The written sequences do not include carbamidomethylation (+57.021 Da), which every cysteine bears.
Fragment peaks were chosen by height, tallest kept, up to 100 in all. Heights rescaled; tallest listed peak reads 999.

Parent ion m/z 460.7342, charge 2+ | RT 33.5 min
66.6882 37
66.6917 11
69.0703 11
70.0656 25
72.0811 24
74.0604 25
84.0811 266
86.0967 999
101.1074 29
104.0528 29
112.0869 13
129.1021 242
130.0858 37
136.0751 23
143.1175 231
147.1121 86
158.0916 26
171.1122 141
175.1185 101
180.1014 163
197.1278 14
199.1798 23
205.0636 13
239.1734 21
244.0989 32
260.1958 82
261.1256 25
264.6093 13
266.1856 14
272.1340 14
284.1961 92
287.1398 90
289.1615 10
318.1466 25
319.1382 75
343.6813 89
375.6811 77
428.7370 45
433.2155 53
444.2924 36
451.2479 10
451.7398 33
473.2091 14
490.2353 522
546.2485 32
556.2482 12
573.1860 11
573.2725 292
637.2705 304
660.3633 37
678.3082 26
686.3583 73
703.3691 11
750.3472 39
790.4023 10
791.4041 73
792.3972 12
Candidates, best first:
  GLIM[Oxidation]GGSNR	0.99
Modifications: oxidation on M4
Calculated mass: 919.4546 Da
Error: -0.8 ppm
Matched intensity: 70%
Backbone bonds with an ion: 6 of 8
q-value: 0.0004
Protein's organism: Mus musculus
Specificity: one end was not made by the enzyme
Stretches of unproven order: G1-L2, G6-S7
Peak annotations: y1 175.1185, y2 289.1615, y4 433.2155, y5 490.2353, y6 637.2705, y6++ 319.1382, y7 750.3472, y7++ 375.6811, b2 171.1122, b3 284.1961, y1-NH3 158.0916, y2-NH3 272.1340, y5-NH3 473.2091, y6-CH4SO 573.2725, y6-CH4SO++ 287.1398, y7-CH4SO 686.3583, y7-CH4SO++ 343.6813, b3-H2O 266.1856, a2 143.1175, p-CH4SO++ 428.7370, internal M[Oxidation]G 205.0636, internal IM[Oxidation] 261.1256, internal IM[Oxidation]G 318.1466, imm L/I 86.0967, imm M 104.0528, imm R-NH3 112.0869

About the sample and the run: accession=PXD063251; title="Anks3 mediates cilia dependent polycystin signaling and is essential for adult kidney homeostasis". Origin (species): Mus musculus. Sample details: strain: Pkd1 flox/flox; Pax8rtTA; TetOCre; material: primary kidney cell culture; extract: anti-Anks3 immunoprecipitate, 75 kDa gel band. The protease here was trypsin. The peptides were measured on Q Exactive Plus.